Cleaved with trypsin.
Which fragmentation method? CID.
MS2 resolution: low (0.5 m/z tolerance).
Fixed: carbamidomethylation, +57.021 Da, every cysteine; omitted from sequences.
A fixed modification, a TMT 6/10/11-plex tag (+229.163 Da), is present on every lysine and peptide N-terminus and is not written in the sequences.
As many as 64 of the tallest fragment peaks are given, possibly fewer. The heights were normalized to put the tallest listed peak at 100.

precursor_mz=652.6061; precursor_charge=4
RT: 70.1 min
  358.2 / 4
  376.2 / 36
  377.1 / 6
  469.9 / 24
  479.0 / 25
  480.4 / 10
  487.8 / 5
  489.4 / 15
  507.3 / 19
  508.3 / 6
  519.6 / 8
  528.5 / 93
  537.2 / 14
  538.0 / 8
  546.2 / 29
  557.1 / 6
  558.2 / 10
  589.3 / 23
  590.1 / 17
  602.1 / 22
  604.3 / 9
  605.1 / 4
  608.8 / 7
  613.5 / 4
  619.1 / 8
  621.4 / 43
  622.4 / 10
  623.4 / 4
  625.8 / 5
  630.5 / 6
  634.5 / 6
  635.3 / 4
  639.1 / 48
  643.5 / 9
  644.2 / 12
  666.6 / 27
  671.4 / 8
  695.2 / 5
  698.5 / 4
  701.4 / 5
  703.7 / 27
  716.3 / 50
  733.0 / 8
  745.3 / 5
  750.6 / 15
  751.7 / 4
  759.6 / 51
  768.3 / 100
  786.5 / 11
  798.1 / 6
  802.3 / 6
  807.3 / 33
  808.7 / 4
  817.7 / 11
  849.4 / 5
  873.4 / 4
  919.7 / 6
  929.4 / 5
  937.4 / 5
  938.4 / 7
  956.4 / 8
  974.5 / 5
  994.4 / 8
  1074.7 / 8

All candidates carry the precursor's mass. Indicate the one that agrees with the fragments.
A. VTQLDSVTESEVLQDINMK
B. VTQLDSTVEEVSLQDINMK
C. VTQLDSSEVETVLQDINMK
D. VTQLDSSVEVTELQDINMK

Answer: B, VTQLDSTVEEVSLQDINMK.

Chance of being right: 0.99
Ions assigned: y1 +K at 376.2; y2 +M at 507.3; y3 +N at 621.4; y5 +DI at 849.4; y8++ +SLQ at 589.3; y9++ +V at 639.1; y10++ +E at 703.7; y11++ +E at 768.3; y12++ +V at 817.7; b3 +VTQ at 558.2; b4 +L at 671.4; b5 +D at 786.5; b6 +S at 873.4; b7 +T at 974.5; b9++ +VE at 602.1; b10++ +E at 666.6; b11++ +V at 716.3; b12++ +S at 759.6; y3-NH3 at 604.3; b12-H2O++ at 750.6; y1 isotope at 377.1; y2 isotope at 508.3; y3 isotope at 622.4